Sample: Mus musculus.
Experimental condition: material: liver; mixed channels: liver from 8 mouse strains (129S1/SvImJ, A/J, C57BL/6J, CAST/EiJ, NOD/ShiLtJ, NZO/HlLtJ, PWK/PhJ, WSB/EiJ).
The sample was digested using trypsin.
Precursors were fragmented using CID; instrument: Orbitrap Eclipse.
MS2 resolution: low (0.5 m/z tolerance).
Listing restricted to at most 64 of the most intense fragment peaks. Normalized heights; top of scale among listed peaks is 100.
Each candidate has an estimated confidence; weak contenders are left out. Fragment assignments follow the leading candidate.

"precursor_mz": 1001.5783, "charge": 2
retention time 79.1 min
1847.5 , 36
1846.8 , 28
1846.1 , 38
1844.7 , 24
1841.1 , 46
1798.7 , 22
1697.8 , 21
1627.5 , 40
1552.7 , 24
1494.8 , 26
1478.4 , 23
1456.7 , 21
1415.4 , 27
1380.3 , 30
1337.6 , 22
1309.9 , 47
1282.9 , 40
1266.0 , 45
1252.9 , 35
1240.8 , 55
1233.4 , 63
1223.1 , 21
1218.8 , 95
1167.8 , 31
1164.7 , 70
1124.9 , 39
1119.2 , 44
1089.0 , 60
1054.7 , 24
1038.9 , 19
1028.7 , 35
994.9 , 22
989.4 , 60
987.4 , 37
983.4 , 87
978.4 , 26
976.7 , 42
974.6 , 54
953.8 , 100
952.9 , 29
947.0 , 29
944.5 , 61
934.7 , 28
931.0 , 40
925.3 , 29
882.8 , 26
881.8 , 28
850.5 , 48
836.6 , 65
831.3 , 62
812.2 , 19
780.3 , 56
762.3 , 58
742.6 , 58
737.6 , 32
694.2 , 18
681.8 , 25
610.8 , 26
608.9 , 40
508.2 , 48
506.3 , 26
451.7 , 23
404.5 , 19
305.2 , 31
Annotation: [(508.2, "y2"), (737.6, "y4"), (762.3, "b4"), (836.6, "y5"), (925.3, "b5"), (1240.8, "y8"), (1266.0, "b8"), (1494.8, "b10")]
Best candidate: [+304.2071]-ENTIYLQVQTGK[+304.2071]
Match confidence: 0.90
Mods: a TMTpro tag on the N-terminus and a TMTpro tag on K12 | Share of listed intensity explained: 14% | Backbone bonds with an ion: 5 of 11 | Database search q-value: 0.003 | Taxon: Mus musculus | Order not shown by the fragments: E1-I4, L6-Q7, Q9-T10, G11-K12